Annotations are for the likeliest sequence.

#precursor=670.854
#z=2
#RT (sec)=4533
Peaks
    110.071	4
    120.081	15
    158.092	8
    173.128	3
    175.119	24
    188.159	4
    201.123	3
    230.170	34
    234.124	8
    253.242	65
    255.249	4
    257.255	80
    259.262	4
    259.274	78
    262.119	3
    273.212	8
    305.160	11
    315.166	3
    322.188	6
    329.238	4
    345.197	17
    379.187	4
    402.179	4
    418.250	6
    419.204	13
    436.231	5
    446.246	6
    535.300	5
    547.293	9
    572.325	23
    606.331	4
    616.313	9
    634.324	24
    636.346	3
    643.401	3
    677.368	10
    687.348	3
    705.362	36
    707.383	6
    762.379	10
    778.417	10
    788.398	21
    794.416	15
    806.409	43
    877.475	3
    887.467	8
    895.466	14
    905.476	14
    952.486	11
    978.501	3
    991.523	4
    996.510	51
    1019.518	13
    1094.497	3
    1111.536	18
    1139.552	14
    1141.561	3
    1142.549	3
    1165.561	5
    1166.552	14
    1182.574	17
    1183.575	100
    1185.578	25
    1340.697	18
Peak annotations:
* 120.08 = immonium F
* 158.09 = y1-NH3
* 175.12 = y1
* 230.17 = intact tag
* 305.16 = y2-NH3
* 315.17 = int TVN
* 322.19 = y2
* 345.20 = b1
* 418.25 = a2
* 419.20 = y3-NH3
* 436.23 = y3
* 446.25 = b2
* 535.30 = y4
* 547.29 = b3
* 606.33 = a4
* 616.31 = b4-H2O
* 634.32 = b4
* 636.35 = y5
* 677.37 = a5
* 687.35 = b5-H2O
* 705.36 = b5
* 707.38 = y6
* 778.42 = a6
* 788.40 = b6-H2O
* 794.42 = y7
* 806.41 = b6
* 887.47 = b7-H2O
* 895.47 = y8
* 905.48 = b7
* 978.50 = y9-H2O
* 991.52 = a8
* 996.51 = y9
* 1019.52 = b8
* 1340.70 = parent
Potential peptides:
#1 [TMT6plex]-DTTSATVNFR - 0.99
Modified residues: a TMT 6/10/11-plex tag on the N-terminus
Calculated mass: 1339.6935 Da
Backbone bonds with an ion: 9 of 9
From protein: Transglutaminase-like domain-containing protein (MGAL_10B086807, A0A8B6H439)
Location: 1232-1241
Precursor neutral mass: 1339.693 Da

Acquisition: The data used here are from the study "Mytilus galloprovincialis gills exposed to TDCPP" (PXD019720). The sample under study is from Mytilus galloprovincialis. Experimental condition: run type: fraction series; material: gills; mixed conditions: control, solvent control (acetone) and TDCPP 10 µg/L at 7 and 28 days; extract: high pH reversed-phase peptide fraction; fraction: fraction 4. Enzyme: trypsin. These spectra were measured on LTQ Orbitrap Elite.